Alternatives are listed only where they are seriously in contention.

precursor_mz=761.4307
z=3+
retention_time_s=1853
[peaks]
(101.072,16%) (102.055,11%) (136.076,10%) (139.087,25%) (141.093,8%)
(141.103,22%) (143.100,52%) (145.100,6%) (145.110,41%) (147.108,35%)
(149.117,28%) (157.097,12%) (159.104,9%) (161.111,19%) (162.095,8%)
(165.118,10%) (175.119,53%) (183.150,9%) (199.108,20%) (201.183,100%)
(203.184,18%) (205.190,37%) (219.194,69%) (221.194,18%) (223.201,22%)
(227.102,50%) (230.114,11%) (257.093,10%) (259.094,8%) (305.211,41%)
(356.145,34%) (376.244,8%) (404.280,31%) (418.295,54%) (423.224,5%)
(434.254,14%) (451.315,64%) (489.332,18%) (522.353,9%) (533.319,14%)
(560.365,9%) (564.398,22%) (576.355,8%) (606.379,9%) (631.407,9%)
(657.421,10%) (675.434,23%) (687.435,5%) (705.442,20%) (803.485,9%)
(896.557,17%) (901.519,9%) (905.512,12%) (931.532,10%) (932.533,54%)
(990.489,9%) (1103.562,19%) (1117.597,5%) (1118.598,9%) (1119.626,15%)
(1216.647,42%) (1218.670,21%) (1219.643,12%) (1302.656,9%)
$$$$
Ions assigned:
451.315 → y1 +K[+304.2054]
564.398 → y2 +I
896.557 → y5 +GFQ
418.295 → b1 +[+304.2054]-L
489.332 → b2 +A
560.365 → b3 +A
631.407 → b4 +A
803.485 → b6 +TA
932.533 → b7 +E
675.434 → y3-NH3
356.145 → EPE internal
101.072 → immonium Q
102.055 → immonium E
305.211 → cleaved tag
Possible sequences: {"[+304.2054]-LAAATAEPEEVGFQIK[+304.2054]": 0.99}
Modifications: an iTRAQ 8-plex tag on the N-terminus and an iTRAQ 8-plex tag on K16 | Molecular formula: C89[13C]14H168N24[15N]2O31 | Calculated mass: 2281.2779 Da | Precursor mass error: -3.3 ppm | Intensity explained: 27% | Cleavages seen: 9 of 15 | From protein: Talin 2b (A0A3Q1EKJ5) | Neutral mass: 2281.270 Da

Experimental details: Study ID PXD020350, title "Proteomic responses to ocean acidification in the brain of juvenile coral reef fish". The biological material was derived from Acanthochromis polyacanthus. Sample details: material: whole brain; time: juvenile, 5 weeks old; extract: protein, tryptic peptides, SCX fractionated; mixed channels: control and elevated CO2 (short-term, long-term, inter-generational) for sensitive and tolerant parental phenotypes. The digestion used trypsin. Acquisition was done on Q Exactive HF.